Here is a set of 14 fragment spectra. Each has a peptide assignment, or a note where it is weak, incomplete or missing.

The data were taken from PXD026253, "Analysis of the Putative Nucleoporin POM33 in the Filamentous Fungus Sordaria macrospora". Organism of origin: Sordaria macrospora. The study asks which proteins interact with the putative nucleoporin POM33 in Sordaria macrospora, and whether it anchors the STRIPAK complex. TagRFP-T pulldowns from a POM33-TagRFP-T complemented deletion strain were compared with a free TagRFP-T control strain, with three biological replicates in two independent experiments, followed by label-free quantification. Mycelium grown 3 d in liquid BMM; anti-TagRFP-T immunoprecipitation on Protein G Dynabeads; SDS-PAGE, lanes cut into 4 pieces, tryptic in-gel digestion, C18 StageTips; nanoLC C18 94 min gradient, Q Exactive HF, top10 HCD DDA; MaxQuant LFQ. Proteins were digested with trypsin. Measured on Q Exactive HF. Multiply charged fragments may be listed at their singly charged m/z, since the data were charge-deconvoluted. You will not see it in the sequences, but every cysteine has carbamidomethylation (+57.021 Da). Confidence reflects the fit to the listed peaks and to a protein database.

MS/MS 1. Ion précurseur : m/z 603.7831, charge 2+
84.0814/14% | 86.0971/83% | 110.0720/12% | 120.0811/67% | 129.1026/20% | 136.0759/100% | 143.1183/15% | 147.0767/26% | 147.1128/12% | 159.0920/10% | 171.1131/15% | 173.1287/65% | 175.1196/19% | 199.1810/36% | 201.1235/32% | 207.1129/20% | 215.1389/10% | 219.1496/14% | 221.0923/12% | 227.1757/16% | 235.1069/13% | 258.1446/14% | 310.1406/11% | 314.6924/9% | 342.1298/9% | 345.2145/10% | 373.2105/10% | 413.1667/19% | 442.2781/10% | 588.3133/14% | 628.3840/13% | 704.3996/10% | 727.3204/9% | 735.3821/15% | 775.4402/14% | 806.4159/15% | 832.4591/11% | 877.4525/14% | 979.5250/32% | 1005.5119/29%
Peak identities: no assignments
Top candidate: no peptide assigned

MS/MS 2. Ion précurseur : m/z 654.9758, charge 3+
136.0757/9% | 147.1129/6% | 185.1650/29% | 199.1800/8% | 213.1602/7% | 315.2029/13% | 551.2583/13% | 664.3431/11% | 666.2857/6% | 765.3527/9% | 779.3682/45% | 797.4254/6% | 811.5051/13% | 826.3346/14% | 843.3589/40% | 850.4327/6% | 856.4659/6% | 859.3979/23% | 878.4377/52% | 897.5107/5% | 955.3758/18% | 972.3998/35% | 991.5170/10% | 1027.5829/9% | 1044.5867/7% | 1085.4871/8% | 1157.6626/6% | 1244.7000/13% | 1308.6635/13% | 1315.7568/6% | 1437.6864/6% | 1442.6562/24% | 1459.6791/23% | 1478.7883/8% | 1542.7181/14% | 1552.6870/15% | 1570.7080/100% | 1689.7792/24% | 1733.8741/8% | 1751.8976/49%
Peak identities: no assignments
Top candidate: unidentified

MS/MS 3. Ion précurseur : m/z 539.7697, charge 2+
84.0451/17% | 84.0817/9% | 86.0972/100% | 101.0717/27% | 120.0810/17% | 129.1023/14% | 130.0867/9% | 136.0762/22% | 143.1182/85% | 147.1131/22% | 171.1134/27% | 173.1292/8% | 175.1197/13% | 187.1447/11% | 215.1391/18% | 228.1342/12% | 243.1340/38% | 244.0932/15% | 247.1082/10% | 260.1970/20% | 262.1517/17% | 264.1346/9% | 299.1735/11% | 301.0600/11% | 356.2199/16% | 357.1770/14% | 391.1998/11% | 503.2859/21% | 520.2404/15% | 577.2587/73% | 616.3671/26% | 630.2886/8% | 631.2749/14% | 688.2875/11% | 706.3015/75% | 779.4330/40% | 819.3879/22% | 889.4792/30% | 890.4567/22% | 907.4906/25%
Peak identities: no assignments
Top candidate: no confident match

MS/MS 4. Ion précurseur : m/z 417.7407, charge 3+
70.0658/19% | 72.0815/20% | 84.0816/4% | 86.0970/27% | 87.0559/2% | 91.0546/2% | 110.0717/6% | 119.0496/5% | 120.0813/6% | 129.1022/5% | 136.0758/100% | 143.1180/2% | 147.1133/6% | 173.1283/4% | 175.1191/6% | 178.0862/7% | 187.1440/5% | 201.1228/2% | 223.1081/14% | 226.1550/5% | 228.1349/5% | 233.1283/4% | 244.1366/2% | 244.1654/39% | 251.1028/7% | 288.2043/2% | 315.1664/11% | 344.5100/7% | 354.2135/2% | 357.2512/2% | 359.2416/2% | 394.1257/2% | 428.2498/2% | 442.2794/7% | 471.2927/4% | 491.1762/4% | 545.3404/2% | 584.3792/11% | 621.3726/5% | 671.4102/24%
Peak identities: no assignments
Top candidate: not identified

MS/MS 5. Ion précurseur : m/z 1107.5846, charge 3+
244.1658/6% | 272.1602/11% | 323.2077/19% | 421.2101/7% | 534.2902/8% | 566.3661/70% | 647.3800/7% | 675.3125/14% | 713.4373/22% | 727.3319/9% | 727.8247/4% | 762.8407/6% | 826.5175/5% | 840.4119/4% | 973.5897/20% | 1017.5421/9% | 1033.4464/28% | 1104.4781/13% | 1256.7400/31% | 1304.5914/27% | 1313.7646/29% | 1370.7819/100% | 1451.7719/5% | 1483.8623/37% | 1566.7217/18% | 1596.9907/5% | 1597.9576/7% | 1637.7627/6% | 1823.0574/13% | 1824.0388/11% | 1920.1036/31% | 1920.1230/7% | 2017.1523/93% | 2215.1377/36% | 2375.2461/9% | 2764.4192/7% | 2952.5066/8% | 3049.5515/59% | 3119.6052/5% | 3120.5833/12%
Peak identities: no assignments
Top candidate: no reliable match

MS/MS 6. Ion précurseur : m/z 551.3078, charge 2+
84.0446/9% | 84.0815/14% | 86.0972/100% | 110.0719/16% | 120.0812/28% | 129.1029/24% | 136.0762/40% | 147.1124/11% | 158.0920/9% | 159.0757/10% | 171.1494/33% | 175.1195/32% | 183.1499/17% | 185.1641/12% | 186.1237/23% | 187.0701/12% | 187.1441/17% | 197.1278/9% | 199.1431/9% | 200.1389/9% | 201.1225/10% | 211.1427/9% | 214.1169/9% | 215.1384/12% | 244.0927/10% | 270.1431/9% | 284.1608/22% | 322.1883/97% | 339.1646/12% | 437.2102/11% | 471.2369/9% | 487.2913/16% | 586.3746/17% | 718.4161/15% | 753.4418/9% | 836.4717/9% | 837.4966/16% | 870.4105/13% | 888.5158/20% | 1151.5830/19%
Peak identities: no assignments
Top candidate: unidentified

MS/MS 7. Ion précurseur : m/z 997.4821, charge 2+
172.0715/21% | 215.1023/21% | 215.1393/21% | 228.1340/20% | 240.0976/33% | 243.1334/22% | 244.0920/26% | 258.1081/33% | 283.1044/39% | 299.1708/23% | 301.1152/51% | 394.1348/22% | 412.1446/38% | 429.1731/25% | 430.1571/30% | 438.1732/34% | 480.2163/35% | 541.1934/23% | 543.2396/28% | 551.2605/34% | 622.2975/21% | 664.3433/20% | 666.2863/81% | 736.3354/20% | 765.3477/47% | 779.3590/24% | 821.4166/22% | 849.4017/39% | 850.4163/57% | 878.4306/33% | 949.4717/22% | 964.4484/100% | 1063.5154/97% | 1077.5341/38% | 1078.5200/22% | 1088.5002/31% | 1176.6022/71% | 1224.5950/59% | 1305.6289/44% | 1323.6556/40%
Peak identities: no assignments
Top candidate: unknown

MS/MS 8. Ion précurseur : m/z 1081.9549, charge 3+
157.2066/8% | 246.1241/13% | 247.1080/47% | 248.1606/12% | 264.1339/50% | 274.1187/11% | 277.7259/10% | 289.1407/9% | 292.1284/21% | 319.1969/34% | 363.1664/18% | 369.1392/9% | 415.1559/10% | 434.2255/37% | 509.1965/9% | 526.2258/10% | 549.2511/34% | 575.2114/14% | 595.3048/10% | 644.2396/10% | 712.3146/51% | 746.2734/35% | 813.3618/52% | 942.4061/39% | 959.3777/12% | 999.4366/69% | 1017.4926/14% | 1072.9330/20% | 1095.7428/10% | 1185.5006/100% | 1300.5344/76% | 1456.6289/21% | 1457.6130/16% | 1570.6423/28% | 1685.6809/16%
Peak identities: no assignments
Top candidate: none found

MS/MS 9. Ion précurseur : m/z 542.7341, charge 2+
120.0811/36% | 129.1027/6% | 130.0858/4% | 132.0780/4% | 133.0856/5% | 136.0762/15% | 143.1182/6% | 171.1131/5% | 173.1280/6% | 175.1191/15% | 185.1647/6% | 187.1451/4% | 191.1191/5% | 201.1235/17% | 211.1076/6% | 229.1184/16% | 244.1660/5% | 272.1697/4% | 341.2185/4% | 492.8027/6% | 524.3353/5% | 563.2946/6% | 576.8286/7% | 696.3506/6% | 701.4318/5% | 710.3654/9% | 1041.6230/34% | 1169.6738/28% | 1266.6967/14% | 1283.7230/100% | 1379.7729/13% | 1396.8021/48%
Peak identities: no assignments
Top candidate: unknown

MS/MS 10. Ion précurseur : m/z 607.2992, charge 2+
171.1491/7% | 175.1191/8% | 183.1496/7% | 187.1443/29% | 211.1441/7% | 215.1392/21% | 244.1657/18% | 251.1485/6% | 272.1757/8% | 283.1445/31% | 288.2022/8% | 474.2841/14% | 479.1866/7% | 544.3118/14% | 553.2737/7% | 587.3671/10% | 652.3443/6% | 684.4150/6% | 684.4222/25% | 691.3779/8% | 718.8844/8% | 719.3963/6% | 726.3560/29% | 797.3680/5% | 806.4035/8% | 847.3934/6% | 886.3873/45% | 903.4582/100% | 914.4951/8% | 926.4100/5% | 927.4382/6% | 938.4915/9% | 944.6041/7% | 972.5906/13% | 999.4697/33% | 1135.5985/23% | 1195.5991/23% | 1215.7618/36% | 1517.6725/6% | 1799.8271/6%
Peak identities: no assignments
Top candidate: not identified

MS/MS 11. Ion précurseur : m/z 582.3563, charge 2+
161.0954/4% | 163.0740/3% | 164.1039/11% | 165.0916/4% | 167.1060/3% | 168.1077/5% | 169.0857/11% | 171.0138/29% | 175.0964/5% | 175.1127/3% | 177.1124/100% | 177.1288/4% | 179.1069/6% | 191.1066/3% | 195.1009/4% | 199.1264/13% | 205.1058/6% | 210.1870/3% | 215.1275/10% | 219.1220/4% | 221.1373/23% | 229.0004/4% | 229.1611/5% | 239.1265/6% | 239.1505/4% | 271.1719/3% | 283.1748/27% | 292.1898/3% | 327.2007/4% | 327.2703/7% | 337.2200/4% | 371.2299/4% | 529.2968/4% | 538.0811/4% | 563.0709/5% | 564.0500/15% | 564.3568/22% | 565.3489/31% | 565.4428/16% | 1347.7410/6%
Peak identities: no assignments
Top candidate: unidentified

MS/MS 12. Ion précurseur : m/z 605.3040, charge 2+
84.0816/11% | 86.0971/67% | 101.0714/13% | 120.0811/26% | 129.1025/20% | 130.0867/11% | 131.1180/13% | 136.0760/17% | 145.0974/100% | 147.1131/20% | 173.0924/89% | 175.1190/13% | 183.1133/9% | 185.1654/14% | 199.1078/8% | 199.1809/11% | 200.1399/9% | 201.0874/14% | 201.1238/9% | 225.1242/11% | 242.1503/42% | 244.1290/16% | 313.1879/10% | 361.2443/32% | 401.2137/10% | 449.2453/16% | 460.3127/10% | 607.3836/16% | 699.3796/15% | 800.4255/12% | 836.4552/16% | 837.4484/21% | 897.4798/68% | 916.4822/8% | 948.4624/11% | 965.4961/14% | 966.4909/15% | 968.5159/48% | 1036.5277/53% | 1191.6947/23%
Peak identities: no assignments
Top candidate: unidentified

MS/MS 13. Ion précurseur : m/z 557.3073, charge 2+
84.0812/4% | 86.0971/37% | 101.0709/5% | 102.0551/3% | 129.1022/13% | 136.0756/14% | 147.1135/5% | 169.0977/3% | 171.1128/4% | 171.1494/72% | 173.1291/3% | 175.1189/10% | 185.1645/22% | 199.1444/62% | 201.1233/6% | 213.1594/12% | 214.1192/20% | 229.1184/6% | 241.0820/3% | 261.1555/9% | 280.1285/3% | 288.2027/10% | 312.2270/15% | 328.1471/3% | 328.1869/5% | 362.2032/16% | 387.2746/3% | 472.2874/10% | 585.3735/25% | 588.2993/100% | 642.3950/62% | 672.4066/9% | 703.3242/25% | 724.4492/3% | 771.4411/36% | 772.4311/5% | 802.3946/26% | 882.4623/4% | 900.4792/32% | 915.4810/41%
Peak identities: 175.1189 is y1 | 288.2027 is y2 | 802.3946 is y6 | 915.4810 is y7 | 199.1444 is b2 | 312.2270 is b3 | 171.1494 is a2 | 86.0971 is immonium L/I | 102.0551 is immonium E
Top candidate: VVLM[Oxidation]HETIR [0.30]; else another sequence or form [0.70]

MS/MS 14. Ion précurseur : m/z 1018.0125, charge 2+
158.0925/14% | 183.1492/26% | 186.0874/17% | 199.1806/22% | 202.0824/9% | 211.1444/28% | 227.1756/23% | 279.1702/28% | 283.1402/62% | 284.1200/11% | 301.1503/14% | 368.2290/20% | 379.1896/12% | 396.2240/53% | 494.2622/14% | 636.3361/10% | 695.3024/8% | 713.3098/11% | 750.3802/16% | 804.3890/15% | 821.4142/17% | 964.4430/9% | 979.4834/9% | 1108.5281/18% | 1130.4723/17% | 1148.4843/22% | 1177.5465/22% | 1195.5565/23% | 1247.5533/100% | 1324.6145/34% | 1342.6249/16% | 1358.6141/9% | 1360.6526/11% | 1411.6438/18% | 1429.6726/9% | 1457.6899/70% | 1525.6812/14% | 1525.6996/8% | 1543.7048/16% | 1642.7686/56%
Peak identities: no assignments
Top candidate: unassigned